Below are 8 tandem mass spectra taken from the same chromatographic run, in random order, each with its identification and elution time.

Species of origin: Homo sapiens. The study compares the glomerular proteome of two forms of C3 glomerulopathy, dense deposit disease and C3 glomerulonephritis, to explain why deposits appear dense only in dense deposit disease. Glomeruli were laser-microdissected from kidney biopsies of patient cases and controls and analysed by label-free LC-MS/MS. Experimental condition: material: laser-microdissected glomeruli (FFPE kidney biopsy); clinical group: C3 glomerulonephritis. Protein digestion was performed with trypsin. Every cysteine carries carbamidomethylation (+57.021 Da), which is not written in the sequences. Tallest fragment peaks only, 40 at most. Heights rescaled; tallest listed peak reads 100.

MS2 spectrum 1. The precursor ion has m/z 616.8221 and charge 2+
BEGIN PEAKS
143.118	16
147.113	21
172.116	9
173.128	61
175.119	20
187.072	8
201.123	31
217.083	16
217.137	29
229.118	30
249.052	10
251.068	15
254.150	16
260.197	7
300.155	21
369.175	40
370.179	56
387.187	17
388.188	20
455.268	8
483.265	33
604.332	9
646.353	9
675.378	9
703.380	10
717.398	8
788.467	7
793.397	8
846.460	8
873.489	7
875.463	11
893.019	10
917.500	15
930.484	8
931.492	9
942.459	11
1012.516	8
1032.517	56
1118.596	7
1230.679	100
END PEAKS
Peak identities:
y1 +K	147.113
y2 +L	260.197
y5 +QES	604.332
y7 +EI	846.460
y9 +GE	1032.517
b2 +SL	201.123
b4 +GE	387.187
b4-H2O	369.175
a2	173.128
internal LGE	300.155
Likeliest peptide: SLGEEIQESLK
ID confidence: 0.99
RT (min): 48.8

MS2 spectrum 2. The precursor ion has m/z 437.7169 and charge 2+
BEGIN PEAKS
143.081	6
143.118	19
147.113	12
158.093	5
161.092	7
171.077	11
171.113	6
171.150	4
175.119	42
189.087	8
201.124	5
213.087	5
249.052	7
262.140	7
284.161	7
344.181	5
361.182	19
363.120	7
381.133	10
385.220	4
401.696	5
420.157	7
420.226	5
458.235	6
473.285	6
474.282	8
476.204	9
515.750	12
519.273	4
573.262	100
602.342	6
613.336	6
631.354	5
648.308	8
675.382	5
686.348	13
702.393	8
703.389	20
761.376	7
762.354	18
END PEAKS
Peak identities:
y1 +R	175.119
y3 +AD	361.182
y5 +PD	573.262
y6 +L	686.348
b2 +ST	189.087
y1-NH3	158.093
b2-H2O	171.077
b3-H2O	284.161
a2	161.092
internal PD	213.087
Likeliest peptide: STLPDADR
ID confidence: 0.99
RT (min): 18.7

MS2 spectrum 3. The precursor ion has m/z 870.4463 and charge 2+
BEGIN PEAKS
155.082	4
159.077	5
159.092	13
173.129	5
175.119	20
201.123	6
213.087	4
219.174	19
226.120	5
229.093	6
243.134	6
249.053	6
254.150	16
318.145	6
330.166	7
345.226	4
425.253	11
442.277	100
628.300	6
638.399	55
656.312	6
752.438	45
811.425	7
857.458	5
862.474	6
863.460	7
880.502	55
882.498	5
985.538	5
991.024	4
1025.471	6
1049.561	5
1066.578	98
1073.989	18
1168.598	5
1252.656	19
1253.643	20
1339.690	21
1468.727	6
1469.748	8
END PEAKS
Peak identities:
y1 +R	175.119
y3 +GL	345.226
y4 +P	442.277
y6 +PV	638.399
y7 +N	752.438
y8 +Q	880.502
y9 +W	1066.578
y10 +W	1252.656
y11 +S	1339.690
y12 +E	1468.727
b2 +AS	159.077
y4-NH3	425.253
y9-NH3	1049.561
b3-H2O	254.150
internal PG	155.082
internal SL-CO	173.129
internal SL	201.123
internal LE	243.134
internal SLE	330.166
immonium W	159.092
Likeliest peptide: ASLESWWQNPVPGLR
ID confidence: 0.99
RT (min): 73.9

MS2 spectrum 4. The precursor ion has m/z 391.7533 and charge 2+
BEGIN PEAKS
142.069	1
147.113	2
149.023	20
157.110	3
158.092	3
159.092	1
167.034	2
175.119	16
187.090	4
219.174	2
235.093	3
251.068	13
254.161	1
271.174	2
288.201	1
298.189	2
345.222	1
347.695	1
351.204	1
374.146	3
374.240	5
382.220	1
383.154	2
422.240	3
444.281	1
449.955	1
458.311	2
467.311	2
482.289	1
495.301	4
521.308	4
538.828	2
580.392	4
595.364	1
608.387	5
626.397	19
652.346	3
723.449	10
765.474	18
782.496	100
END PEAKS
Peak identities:
y1 +R	175.119
y2 +I	288.201
y3 +G	345.222
y4 +L	458.311
y6 +PA	626.397
b2 +RP	254.161
b5 +ALG	495.301
b6 +I	608.387
y1-H2O	157.110
y1-NH3	158.092
y2-NH3	271.174
a5	467.311
a6	580.392
parent	782.496
Likeliest peptide: RPALGIR
ID confidence: 0.99
Likely also present: MMVAGFK (2+, m/z 392.20): y1 147.113, y3 351.204, y4 422.240, y5 521.308, y6 652.346
RT (min): 37.9

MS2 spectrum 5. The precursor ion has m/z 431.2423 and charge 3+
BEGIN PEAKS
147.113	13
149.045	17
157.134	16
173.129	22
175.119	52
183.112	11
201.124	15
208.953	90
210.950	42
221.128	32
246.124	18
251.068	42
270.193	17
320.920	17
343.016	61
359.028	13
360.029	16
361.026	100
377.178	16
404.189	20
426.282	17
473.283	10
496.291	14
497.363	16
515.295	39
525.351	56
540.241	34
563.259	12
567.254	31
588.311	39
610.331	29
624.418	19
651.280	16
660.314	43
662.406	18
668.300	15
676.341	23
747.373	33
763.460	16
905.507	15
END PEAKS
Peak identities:
y1 +R	175.119
y3 +SD	377.178
y4 +Y	540.241
y5 +Q	668.300
b4	426.282
b5 +V	525.351
b6 +V	624.418
y10-NH3²⁺	588.311
Likeliest peptide: VRVAVVQYSDR
ID confidence: 0.99
Likely also present: RLPENLYNDR (3+, m/z 430.56): b2 270.193, y3 404.189, b4 496.291, y4 567.254, b5 610.331
RT (min): 29.8

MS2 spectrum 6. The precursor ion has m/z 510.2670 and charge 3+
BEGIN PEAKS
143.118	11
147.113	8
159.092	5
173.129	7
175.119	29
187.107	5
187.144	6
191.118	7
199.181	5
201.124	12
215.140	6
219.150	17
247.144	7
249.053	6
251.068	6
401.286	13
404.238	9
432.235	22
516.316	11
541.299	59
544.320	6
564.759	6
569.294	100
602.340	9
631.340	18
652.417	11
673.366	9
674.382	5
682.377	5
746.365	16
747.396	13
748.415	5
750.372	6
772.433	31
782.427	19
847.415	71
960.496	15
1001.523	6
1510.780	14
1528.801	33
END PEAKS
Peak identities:
y1 +R	175.119
y3 +LL	401.286
y4 +D	516.316
y5 +D	631.340
y6 +D	746.365
y7 +T	847.415
y8 +L	960.496
b3 +RQF	432.235
b4 +H	569.294
b5 +L	682.377
b9²⁺	564.759
a3	404.238
a4	541.299
internal LT-CO	187.144
internal LT	215.140
Likeliest peptide: RQFHLTDDDLLR
ID confidence: 0.99
RT (min): 43.0

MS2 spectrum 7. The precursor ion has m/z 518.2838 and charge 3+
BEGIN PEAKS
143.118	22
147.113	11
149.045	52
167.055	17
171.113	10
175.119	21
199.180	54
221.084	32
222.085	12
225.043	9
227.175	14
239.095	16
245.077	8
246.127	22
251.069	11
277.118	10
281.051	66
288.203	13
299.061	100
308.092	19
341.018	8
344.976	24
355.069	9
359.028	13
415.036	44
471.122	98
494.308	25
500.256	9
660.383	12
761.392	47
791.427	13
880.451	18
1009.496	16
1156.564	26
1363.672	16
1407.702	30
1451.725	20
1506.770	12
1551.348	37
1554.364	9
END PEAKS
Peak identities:
y1 +K	147.113
y4 +PLH	494.308
y7 +EQE	880.451
y8 +E	1009.496
y9 +F	1156.564
b2 +LI	227.175
a2	199.180
Likeliest peptide: LIAVFEEQEPLHK
ID confidence: 0.99
RT (min): 51.3

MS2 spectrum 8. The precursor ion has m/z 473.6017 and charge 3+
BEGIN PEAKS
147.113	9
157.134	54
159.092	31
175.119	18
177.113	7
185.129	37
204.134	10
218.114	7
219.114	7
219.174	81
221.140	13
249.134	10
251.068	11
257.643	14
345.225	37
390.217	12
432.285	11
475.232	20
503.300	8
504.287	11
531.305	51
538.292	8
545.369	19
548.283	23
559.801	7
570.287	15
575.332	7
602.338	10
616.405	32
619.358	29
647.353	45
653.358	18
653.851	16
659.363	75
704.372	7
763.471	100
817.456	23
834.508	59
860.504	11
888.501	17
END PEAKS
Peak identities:
y1 +R	175.119
y3 +GL	345.225
y4 +W	531.305
y5 +A	602.338
y6 +G	659.363
y11²⁺	653.358
b4	548.283
b5 +V	647.353
b7 +LG	817.456
b8 +A	888.501
y4-NH3²⁺	257.643
a5	619.358
a8	860.504
immonium W	159.092
Likeliest peptide: IYRDVLGAWGLR
ID confidence: 0.99
Likely also present: IAFAITAIK (2+, m/z 474.30): y1 147.113, b2 185.129, y4 432.285, y5 545.369, y6 616.405, y7 763.471, y8 834.508
RT (min): 60.3